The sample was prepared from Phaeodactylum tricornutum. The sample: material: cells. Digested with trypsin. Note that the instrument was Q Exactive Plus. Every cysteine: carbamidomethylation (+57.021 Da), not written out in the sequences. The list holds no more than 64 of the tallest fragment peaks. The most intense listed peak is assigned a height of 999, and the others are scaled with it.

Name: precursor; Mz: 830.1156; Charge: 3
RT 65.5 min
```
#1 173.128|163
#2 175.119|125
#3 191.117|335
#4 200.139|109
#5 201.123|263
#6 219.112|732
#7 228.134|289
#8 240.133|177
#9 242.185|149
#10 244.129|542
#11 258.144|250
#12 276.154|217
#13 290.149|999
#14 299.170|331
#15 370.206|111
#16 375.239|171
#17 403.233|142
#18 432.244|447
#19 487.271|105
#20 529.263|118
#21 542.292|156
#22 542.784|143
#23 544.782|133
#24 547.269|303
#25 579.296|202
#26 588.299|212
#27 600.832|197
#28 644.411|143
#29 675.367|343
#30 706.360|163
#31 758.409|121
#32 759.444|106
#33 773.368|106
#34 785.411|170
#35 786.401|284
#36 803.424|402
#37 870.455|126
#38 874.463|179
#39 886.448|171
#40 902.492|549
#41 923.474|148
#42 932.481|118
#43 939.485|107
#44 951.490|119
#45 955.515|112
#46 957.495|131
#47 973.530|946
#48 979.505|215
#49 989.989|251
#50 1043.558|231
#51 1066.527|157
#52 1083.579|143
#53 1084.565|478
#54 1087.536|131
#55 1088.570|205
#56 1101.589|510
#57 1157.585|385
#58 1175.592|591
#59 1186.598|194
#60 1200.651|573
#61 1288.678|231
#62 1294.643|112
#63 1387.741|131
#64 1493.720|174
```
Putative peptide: FAALKLDDVDSIVQAVQKDGVEK
Match probability: 99%
Runners-up: none in contention
Elemental formula: C110H182N28O37 | Monoisotopic mass: 2487.3221 Da | Precursor error: +1.2 ppm | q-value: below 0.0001 | Species: Phaeodactylum tricornutum
What each peak is:
- 290.149: b3
- 973.530: b9
- 219.112: b2
- 1175.592: b11
- 1200.651: y11
- 902.492: y8
- 244.129: int. KD
- 1101.589: y10
- 1084.565: y10-NH3
- 432.244: y4
- 803.424: y7
- 1157.585: b11-H2O
- 675.367: y6
- 191.117: a2
- 299.170: int. VQA
- 547.269: y5
- 228.134: int. VQ
- 786.401: y7-NH3
- 201.123: int. SI
- 258.144: y2-H2O
- 1043.558: y19²⁺
- 1288.678: b12
- 276.154: y2
- 979.505: y18²⁺
- 588.299: b11²⁺
- 579.296: b11-H2O²⁺
- 600.832: y11²⁺
- 874.463: b8
- 375.239: a4
- 785.411: y7-H2O
- 173.128: int. SI-CO
- 542.292: y10-H2O²⁺
- 242.185: int. LK
- 1083.579: y10-H2O
- 542.784: y10-NH3²⁺
- 644.411: b6
- 403.233: b4
- 544.782: b10²⁺
- 1387.741: b13
- 758.409: b14²⁺
- 529.263: y5-H2O
- 955.515: b9-H2O
- 200.139: int. VQ-CO
- 759.444: b7
- 487.271: b9²⁺